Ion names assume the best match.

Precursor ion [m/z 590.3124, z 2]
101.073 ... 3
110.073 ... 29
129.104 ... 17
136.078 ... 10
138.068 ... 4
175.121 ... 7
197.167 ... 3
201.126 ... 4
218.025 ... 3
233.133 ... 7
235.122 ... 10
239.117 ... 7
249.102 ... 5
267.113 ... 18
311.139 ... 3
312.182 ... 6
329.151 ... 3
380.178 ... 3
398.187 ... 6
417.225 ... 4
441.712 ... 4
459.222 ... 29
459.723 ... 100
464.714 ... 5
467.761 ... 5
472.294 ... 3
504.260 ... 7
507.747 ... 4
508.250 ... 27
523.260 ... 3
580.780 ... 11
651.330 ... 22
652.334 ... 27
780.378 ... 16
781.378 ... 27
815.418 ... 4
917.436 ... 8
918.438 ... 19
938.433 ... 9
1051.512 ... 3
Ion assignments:
b9-H2O++: 508.250
y4: 523.260
y8: 938.433
y9: 1051.512
Possible identities:
- KITQADGW[+31.9898]TK (30%)

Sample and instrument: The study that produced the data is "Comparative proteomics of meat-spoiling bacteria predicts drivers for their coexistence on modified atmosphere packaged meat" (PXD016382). Conditions of this sample: material: bacterial cells; medium: meat simulation medium; time: exponential growth phase. Enzyme used for proteolysis: trypsin. Tandem mass spectra were obtained on Q Exactive HF-X by means of HCD fragmentation.